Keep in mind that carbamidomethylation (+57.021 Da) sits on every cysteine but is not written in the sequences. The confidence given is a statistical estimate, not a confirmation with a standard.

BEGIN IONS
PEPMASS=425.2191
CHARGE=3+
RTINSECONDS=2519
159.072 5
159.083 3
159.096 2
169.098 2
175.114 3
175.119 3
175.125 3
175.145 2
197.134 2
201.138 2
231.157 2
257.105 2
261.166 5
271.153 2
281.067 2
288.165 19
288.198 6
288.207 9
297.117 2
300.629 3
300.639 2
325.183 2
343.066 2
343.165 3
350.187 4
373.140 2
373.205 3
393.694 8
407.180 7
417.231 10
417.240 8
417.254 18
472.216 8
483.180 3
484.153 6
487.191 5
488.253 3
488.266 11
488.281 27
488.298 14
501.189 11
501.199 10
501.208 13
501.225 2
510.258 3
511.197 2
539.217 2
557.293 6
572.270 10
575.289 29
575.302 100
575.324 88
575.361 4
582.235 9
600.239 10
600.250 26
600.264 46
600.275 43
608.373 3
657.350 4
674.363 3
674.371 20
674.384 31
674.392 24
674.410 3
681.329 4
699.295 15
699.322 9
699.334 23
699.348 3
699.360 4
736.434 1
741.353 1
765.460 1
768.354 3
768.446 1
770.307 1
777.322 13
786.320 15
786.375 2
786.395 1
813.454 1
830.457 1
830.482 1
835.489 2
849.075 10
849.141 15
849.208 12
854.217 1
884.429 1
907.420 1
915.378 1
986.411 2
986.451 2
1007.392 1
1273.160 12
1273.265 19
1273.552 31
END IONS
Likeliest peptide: QDAEGVVSAELR (99%)
Modifications: none
Formula: C52H88N16O21
Calculated monoisotopic mass: 1272.6310 Da
Explained intensity: 32%
Cleavages seen: 8 of 11
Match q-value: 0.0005
Measured neutral mass: 1272.635 Da
Order taken from the database: Q1-E4
What each peak is: 175.119 y1, 288.165 y5^2, 288.207 y2, 297.117 b3-H2O, 373.140 internal-DAEG, 417.240 y3, 483.180 b5-H2O, 488.281 y4, 501.189 b5, 572.270 a6, 575.324 y5, 600.264 b6, 657.350 y6-NH3, 674.384 y6, 681.329 b7-H2O, 699.334 b7, 768.354 b8-H2O, 786.375 b8, 813.454 y8-NH3, 830.482 y8, 986.451 b10

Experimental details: Sample organism: Gossypium hirsutum. The study developed an alkaline extraction with an acidified ethanol gossypol-removal step to make a cottonseed meal protein isolate fit for human food. Label-free shotgun proteomics compared the isolate before and after gossypol removal, with three biological replicates each. Digestibility fractions from an in vitro pepsin and trypsin/chymotrypsin assay were also profiled. Alkaline protein extraction and acid precipitation, then 0.34 M phosphoric acid in 95% ethanol gossypol removal. Filter-based trypsin digestion. Nano-LC C18, 75 min gradient, TripleTOF 6600 data-dependent acquisition, top 30 precursors. Sample conditions: material: cottonseed meal protein isolate; treatment: gossypol removal (phosphoric acid in ethanol). enzyme=trypsin. Instrument used: TripleTOF 6600.